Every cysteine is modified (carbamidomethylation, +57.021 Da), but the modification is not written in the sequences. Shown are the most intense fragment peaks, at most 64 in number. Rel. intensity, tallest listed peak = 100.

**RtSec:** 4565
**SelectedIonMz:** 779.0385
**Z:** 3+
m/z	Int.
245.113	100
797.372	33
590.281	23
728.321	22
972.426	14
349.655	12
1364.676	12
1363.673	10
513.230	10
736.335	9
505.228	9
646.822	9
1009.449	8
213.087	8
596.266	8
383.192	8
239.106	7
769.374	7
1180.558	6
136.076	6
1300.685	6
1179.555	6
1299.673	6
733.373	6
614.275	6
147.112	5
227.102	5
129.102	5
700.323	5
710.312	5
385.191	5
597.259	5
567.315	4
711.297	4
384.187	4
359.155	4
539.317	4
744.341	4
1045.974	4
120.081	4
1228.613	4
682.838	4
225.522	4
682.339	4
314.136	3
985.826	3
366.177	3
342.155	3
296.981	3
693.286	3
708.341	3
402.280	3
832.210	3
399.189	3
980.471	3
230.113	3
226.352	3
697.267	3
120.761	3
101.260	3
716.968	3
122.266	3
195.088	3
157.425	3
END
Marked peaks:
195.088 internal-HG
213.087 internal-PD
227.102 y2-H2O
230.113 internal-TQ
245.113 y2
314.136 b5(2+)
349.655 b6(2+)
359.155 y3
383.192 internal-AVPD
384.187 internal-PGTQ
399.189 b7(2+)
505.228 b9(2+)
513.230 internal-PGTQE
567.315 internal-PDLGLA
590.281 b11(2+)
614.275 internal-PGTQET
646.822 b12(2+)
682.339 b13(2+)
682.838 b13(2+) M+1
733.373 b7-CH4SO
769.374 a7
797.372 b7
972.426 y9
980.471 b19-NH3(2+)
1009.449 b9
1179.555 b11
1180.558 b11 M+1
1299.673 b13-CH4SO
1300.685 b13-CH4SO M+1
1363.673 b13
1364.676 b13 M+1
Best hit: RM[Oxidation]HGEAVPDLGLAPGTQETNPE 90%
PTMs: oxidation on M2
Molecular formula: C97H155N29O36S
Explained intensity: 69%
Cleavages seen: 9 of 21
Observed mass: 2334.094 Da

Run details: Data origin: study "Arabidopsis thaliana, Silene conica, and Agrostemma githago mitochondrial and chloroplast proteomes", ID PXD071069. Recorded for this sample: organism: Arabidopsis thaliana; strain: Col-0; material: purified chloroplasts from rosette leaves; time: about 9 weeks after sowing; medium: potting mix, short day (10 h light); extract: PreOmics iST lysis, S-trap tryptic digest. Peptides were produced with trypsin as the protease. The instrument in this experiment was Q Exactive HF; ions were fragmented by HCD.